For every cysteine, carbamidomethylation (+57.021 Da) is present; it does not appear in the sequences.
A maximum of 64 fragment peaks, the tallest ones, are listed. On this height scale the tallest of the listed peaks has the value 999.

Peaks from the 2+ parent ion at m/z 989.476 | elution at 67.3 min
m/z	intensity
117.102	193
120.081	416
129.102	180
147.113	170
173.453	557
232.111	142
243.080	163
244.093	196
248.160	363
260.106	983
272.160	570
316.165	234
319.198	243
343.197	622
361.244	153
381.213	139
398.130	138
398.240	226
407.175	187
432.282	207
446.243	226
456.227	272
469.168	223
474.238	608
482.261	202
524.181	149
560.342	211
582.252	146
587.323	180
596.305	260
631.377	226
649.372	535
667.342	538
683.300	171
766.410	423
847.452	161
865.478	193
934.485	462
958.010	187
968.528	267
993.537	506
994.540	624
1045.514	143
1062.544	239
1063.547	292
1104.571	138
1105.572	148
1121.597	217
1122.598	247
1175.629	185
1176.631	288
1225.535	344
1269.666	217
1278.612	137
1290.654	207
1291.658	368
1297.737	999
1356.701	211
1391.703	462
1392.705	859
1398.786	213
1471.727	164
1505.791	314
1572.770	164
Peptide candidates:
1. VCFTDSFQGAVVANYATK (99%)
Formula: C88H132N22O28S
Monoisotopic mass: 1976.9302 Da
Bond coverage: 12 of 17
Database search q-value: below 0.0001
Taxon: Sulfurospirillum multivorans
Peaks accounted for: b2 at 260.106, y10 13C at 994.540, y6 at 667.342, y10 at 993.537, y7 at 766.410, immonium F at 120.081, y2 at 248.160, y5 at 596.305, y11 13C at 1122.598, y3 at 319.198, y11 at 1121.597, y4 at 482.261, y8 at 865.478, b3 at 407.175, y1-H2O at 129.102, y1 at 147.113, CFTD internal at 524.181, y11-NH3 13C at 1105.572, a2 at 232.111, y11-NH3 at 1104.571

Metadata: Organisms in this study: Sulfurospirillum multivorans and Sulfurospirillum cavolei NBRC 109482. Sample conditions: material: cells; extract: crude extract, short SDS gel cleanup. Enzyme: trypsin. The instrument in this experiment was Orbitrap Fusion; ions were fragmented by HCD.